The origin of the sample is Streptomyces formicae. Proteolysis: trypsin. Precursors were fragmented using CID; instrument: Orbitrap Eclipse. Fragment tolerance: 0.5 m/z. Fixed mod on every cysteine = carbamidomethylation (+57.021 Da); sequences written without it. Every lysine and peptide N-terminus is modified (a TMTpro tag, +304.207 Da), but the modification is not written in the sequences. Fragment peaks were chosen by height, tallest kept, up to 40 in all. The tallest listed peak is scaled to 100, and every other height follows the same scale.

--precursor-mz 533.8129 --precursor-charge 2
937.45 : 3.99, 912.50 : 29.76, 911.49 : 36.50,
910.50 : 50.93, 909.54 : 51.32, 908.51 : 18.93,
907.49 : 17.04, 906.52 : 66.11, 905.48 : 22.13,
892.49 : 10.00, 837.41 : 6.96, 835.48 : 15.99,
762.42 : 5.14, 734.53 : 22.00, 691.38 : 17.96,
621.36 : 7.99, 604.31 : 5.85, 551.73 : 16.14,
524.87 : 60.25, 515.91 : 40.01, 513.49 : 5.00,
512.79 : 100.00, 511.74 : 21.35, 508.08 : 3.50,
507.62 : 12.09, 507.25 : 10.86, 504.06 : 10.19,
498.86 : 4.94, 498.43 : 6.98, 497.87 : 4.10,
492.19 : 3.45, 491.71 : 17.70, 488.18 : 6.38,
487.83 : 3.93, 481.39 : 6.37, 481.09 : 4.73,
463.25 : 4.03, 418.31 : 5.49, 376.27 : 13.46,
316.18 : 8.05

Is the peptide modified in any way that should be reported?
No, none to report.

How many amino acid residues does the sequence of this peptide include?
The peptide has 8 residues.

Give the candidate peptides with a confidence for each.
ASGTITGR (prob. 99%)

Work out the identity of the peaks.
604.31 -> y6, 691.38 -> y7, 376.27 -> b1, 463.25 -> b2, 621.36 -> b4, 734.53 -> b5, 835.48 -> b6, 892.49 -> b7, 316.18 -> y3-NH3, 492.19 -> a3, 524.87 -> p-H2O²⁺

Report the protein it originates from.
UvrABC system protein A (KY5_0719c, A0A291Q2M3), residues 470 to 477.